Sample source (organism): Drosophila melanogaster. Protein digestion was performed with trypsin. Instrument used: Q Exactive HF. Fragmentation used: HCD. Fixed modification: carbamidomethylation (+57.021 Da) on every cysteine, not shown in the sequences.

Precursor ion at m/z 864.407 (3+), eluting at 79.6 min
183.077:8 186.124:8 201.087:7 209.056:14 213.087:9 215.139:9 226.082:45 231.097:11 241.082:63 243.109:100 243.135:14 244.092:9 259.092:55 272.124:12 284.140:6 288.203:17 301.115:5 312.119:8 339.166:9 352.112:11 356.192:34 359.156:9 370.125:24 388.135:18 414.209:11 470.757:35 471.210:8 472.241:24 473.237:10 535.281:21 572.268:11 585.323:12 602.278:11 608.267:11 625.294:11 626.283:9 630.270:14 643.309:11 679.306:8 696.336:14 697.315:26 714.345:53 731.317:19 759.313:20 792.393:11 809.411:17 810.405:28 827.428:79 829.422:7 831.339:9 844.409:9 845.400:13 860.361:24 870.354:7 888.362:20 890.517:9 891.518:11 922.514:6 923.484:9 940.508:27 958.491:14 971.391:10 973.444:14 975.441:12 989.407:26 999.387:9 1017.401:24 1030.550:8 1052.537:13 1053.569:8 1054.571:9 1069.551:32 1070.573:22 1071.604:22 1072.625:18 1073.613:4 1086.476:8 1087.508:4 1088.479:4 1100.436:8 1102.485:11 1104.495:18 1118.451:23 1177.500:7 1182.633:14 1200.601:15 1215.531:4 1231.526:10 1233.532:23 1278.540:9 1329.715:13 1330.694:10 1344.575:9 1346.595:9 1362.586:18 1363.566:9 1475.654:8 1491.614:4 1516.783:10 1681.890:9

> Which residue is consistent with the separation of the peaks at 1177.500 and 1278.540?
A residue mass of 101.048, that of threonine (T), matches the observed gap of 101.040.

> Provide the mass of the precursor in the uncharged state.
It comes to 2590.199 Da, via (m/z − 1.00728) × 3.

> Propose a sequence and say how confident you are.
NQIDTAALIEMLTGKGEEEEEEAA - 99%

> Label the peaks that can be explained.
- b2-NH3+, 226.082
- b2+, 243.109
- y3-H2O+, 272.124
- b3-NH3+, 339.166
- b3+, 356.192
- int. DTAA, 359.156
- int. EEE-H2O, 370.125
- int. EEE, 388.135
- b4+, 471.210
- b5+, 572.268
- b6-H2O+, 625.294
- b6-NH3+, 626.283
- b6+, 643.309
- b7-H2O+, 696.336
- b7-NH3+, 697.315
- b7+, 714.345
- b8-H2O+, 809.411
- b8-NH3+, 810.405
- b8+, 827.428
- b9-H2O+, 922.514
- b9-NH3+, 923.484
- b9+, 940.508
- b10-NH3+, 1052.537
- b10+, 1069.551
- y11+, 1177.500
- b11+, 1200.601
- y12+, 1278.540

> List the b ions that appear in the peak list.
b2, b3, b4, b5, b6, b7, b8, b9, b10 and b11.

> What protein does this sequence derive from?
Myosin regulatory light chain 2 (Mlc2, P18432), residues 199 to 222 (other genes whose proteins hold it: 1).

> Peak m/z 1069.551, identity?
That's b10+ at m/z 1069.551, in other words the first 10 residues (NQIDTAALIE), charge 1+.